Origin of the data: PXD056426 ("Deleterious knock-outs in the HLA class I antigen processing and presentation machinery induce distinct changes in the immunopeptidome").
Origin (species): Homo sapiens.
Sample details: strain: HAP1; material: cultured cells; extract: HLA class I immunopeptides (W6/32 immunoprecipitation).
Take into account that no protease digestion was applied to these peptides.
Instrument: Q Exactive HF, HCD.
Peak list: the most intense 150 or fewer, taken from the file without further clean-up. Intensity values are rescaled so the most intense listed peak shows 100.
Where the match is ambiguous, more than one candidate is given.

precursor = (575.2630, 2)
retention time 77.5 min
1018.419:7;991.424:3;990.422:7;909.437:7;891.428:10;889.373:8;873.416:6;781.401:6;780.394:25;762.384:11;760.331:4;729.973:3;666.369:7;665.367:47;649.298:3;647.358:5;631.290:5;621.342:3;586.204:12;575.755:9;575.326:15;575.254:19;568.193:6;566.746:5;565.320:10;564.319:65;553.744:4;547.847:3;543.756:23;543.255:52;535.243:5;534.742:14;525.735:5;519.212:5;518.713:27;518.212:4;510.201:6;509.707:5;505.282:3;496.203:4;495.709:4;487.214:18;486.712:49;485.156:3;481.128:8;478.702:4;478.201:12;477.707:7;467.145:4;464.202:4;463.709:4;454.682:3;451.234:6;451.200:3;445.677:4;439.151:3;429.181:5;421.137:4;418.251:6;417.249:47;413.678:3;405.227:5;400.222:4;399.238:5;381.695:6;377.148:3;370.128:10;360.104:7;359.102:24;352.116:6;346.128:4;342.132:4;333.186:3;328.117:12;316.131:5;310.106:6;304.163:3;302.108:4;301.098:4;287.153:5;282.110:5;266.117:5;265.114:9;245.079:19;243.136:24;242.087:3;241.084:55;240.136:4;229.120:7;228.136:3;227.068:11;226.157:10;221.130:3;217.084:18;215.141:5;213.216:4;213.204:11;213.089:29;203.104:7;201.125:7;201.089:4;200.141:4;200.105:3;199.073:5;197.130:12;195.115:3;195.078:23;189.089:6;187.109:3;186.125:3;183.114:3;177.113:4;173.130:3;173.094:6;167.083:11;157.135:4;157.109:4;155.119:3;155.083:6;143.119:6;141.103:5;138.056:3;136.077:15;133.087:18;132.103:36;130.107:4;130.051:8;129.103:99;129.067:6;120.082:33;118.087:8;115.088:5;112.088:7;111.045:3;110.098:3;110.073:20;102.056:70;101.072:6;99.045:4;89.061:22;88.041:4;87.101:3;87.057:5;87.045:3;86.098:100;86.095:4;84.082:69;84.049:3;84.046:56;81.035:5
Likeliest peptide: [Gln->pyro-Glu]-QEEDTFREL [0.99]
Chemical formula: C49H72N12O20 | Monoisotopic mass: 1148.4986 Da | Mass error: +11.2 ppm | Explained intensity: 49% | Species: Homo sapiens | Precursor neutral mass: 1148.511 Da | Order not shown by the fragments: Q1-E2
Assignments: 84.046 is a1; 86.098 is L/I immonium; 87.101 is L/I immonium iso1; 88.041 is D immonium; 101.072 is Q immonium; 102.056 is E immonium; 112.088 is R-NH3 immonium; 120.082 is F immonium; 132.103 is y1; 189.089 is int. DT-CO; 199.073 is int. DT-H2O; 213.089 is a2; 217.084 is int. DT; 227.068 is int. ED-H2O; 241.084 is b2; 242.087 is b2 iso1; 243.136 is y2-H2O; 245.079 is int. ED; 328.117 is int. EDT-H2O; 333.186 is y5^2; 342.132 is a3; 346.128 is int. EDT; 352.116 is b3-H2O; 370.128 is b3; 381.695 is y6-H2O^2; 399.238 is y3-H2O; 400.222 is y3-NH3; 405.227 is int. TFR; 417.249 is y3; 418.251 is y3 iso1; 467.145 is b4-H2O; 485.156 is b4; 564.319 is y4; 565.320 is y4 iso1; 566.746 is p-NH3^2; 568.193 is b5-H2O; 575.254 is p^2; 575.755 is p^2 iso1; 586.204 is b5; 647.358 is y5-H2O; 665.367 is y5; 666.369 is y5 iso1; 762.384 is y6-H2O; 780.394 is y6; 781.401 is y6 iso1; 889.373 is b7; 891.428 is y7-H2O; 909.437 is y7; 990.422 is a8; 991.424 is a8 iso1; 1018.419 is b8